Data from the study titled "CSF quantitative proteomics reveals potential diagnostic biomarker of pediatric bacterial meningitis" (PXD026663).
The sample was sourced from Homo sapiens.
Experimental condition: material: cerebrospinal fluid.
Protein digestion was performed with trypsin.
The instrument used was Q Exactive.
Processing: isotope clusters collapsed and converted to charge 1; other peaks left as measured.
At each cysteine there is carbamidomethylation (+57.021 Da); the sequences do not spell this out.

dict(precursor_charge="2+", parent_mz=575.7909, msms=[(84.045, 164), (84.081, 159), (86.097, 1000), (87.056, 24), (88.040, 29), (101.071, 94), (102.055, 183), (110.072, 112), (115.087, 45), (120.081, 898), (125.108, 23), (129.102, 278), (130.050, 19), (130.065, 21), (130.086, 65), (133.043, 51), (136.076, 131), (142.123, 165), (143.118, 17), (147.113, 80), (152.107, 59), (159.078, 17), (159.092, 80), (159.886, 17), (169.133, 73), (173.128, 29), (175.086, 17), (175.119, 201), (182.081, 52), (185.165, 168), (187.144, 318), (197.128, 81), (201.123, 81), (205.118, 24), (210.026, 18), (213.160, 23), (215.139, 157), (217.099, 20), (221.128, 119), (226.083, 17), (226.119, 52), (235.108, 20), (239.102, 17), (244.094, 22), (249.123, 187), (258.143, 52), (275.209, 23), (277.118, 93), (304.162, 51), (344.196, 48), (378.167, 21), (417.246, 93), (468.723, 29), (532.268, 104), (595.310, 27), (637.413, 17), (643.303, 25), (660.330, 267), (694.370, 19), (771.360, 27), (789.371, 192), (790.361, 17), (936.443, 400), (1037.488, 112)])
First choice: LTFEQDIER (prob. 0.99)
Mods: none; Theoretical neutral mass: 1149.5666 Da; Mass error: +0.6 ppm; Backbone bonds with an ion: 8 of 8; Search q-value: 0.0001; Protein: Semaphorin-6A (SEMA6A, Q9H2E6); Protein's organism: Homo sapiens; Measured neutral mass: 1149.567 Da; Residues the ladder does not order: none
Fragment matches: imm(E-H2O) 84.05, imm(L/I) 86.10, imm(D) 88.04, imm(Q) 101.07, imm(E) 102.06, imm(F) 120.08, y1 175.12, a2 187.14, b2-H2O 197.13, b2 215.14, int TF-CO 221.13, int QD 244.09, int TF 249.12, int FE 277.12, y2 304.16, b3-H2O 344.20, int TFE 378.17, y3 417.25, y7(2+) 468.72, y4 532.27, y5-NH3 643.30, y5 660.33, y6-H2O 771.36, y6 789.37, y7 936.44, y8 1037.49